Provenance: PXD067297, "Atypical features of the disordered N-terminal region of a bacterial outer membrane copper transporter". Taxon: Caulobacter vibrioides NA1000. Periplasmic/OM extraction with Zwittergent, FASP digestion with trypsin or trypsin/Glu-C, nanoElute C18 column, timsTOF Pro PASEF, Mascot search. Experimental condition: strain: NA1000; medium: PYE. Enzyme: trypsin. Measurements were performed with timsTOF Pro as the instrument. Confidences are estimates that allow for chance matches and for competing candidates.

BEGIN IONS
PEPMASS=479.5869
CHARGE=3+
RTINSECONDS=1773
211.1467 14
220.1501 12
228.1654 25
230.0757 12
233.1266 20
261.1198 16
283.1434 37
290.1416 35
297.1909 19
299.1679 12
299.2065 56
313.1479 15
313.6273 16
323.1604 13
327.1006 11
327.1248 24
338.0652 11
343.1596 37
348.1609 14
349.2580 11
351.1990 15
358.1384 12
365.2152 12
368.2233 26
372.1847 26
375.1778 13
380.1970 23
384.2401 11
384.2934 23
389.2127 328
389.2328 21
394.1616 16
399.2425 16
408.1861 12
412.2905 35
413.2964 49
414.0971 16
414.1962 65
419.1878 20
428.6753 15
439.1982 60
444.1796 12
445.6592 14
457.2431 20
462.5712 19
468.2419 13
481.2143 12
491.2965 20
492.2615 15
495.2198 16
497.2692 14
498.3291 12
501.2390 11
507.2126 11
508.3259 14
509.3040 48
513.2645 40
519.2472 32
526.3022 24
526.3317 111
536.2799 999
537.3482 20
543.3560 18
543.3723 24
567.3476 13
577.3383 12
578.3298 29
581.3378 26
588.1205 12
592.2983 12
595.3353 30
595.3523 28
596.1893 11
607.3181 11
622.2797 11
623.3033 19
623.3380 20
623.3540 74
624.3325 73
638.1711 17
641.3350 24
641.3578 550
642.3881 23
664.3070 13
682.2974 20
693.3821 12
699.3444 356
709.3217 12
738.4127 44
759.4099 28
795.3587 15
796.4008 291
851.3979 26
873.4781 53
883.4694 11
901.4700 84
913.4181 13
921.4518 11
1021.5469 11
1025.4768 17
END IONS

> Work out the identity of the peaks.
- b2-NH3, 211.1467
- int(ND), 230.0757
- int(PY-CO), 233.1266
- int(PY), 261.1198
- y2, 290.1416
- int(ALN), 299.1679
- b3, 299.2065
- int(LND), 343.1596
- y3-NH3, 372.1847
- a4, 384.2934
- y3, 389.2127
- b4, 412.2905
- int(ALND), 414.1962
- b5-H2O, 508.3259
- b5-NH3, 509.3040
- y4-NH3, 519.2472
- b5, 526.3317
- y4, 536.2799
- b11-NH3++, 623.3033
- b6-H2O, 623.3540
- b6-NH3, 624.3325
- b6, 641.3578
- y5, 699.3444
- b7, 738.4127
- y6, 796.4008
- a8, 873.4781
- b8-H2O, 883.4694
- b8, 901.4700
- y8, 1025.4768

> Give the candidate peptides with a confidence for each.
{"KVALNDPYFVDR": "very high, 99%"}

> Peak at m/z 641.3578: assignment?
At m/z 641.3578 the ion is b6, which denotes the first 6 residues (KVALND), charge 1+.